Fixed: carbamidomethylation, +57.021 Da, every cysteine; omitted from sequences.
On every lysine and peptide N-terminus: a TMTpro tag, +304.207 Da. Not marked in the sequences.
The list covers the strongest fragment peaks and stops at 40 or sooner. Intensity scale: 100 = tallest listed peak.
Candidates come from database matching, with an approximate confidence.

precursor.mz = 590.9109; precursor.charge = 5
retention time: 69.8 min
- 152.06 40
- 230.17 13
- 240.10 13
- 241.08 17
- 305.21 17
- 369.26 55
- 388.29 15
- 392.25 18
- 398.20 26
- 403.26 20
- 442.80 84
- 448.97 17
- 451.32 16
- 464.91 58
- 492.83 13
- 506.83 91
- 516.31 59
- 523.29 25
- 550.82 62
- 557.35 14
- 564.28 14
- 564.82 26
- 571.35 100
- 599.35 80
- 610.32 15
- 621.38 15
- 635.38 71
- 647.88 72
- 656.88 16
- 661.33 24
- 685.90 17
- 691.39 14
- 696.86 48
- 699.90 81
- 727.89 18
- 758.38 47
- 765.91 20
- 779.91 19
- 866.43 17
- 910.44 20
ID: KFQEQECPPS[+79.9663]PEPTRK
Reliability: near certain
Modifications: phosphorylation on S10
Molecular formula: C108[13C]21H208N27[15N]6O40PS
Calculated mass: 2949.5241 Da
Mass error: -2.0 ppm
Matched intensity: 69%
Cleavages seen: 10 of 15
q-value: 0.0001
Protein: Ras-related protein R-Ras2 (Rras2, P62071)
Location: 177-192
Protein's organism: Mus musculus
Precursor neutral mass: 2949.518 Da
Interpreted peaks:
451.32  y(1) +K
403.26  y(4)(2+) +PTR
516.31  y(6)(2+) +PE
696.86  y(9)(2+) +PPS[+79.9663]
464.91  y(9)(3+)
369.26  b(1)(2+) +K
442.80  b(2)(2+) +F
506.83  b(3)(2+) +Q
571.35  b(4)(2+) +E
635.38  b(5)(2+) +Q
699.90  b(6)(2+) +E
779.91  b(7)(2+) +C
550.82  y(7)-H3PO4(2+)
599.35  y(8)-H3PO4(2+)
647.88  y(9)-H3PO4(2+)
727.89  y(10)-H3PO4(2+)
691.39  b(6)-NH3(2+)
305.21  whole tag

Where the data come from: The sample comes from Mus musculus. Pancreas ground under liquid nitrogen, lysed with SDC, S-trap tryptic digestion, TMTpro 16-plex labelling, Fe-NTA phosphopeptide enrichment, nanoLC Orbitrap Fusion Lumos with FAIMS, DDA hrMS2. Experimental condition: material: pancreas tissue; extract: phosphopeptide enrichment (Fe-NTA). The proteins were cleaved with trypsin. MS instrument: Orbitrap Fusion Lumos | fragmentation: HCD.